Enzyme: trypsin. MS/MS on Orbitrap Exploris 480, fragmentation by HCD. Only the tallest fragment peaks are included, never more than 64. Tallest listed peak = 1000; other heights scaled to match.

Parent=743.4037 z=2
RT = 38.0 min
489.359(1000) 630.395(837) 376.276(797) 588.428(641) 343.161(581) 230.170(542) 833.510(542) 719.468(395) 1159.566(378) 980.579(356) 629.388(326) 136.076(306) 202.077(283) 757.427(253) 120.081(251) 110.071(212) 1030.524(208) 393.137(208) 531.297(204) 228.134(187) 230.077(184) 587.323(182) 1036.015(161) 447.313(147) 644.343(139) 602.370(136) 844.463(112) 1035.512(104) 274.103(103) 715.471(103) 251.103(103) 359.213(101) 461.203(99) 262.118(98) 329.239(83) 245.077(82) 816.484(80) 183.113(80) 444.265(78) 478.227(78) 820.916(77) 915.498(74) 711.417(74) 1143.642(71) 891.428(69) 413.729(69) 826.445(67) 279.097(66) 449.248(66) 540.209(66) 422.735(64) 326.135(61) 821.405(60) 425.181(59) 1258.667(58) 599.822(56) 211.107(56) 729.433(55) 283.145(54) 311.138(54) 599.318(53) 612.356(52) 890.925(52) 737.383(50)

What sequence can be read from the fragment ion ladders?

For the precursor at m/z 743.4037 in charge state 2+, the neutral mass is 1484.793 Da.

y series, C-terminal end first, starting from the mass of water plus a proton (19.018):
y1 376.276: +357.258 = K(+229.16)
y2 489.359: +113.083 = L/I
y3 588.428: +99.069 = V
y4 719.468: +131.040 = M
y5 833.510: +114.042 = N
y6 980.579: +147.069 = F
y7 1143.642: +163.063 = Y
y8 1258.667: +115.025 = D
Difference between MH+ and the last y ion: 227.13 = possibly A + R, or L/I + N, or Q + V

b-ion series, N-terminus onward, starting at 1.007 (a proton):
b2 228.134: +227.127 = possibly A + R, or L/I + N, or Q + V
b3 343.161: +115.027 = D

What the steps support is [gap 227.127]DYFNMVLK(tmt); they leave the rest open. Any L could be I.

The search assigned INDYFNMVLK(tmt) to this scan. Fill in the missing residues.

Gap 227.127 -> IN (227.127)
Peptide mass: 1484.790 Da (calculated).

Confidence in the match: 0.99
What each peak is:
  120.081 immonium F
  136.076 immonium Y
  211.107 b2-NH3
  228.134 b2
  230.077 internal ND
  230.170 intact tag
  251.103 internal DY-CO
  262.118 internal FN
  279.097 internal DY
  283.145 internal YF-CO
  311.138 internal YF
  326.135 b3-NH3
  343.161 b3
  376.276 y1
  393.137 internal NDY
  425.181 internal YFN
  489.359 y2
  540.209 internal NDYF
  588.428 y3
  719.468 y4
  816.484 y5-NH3
  833.510 y5
  980.579 y6
  1143.642 y7
  1258.667 y8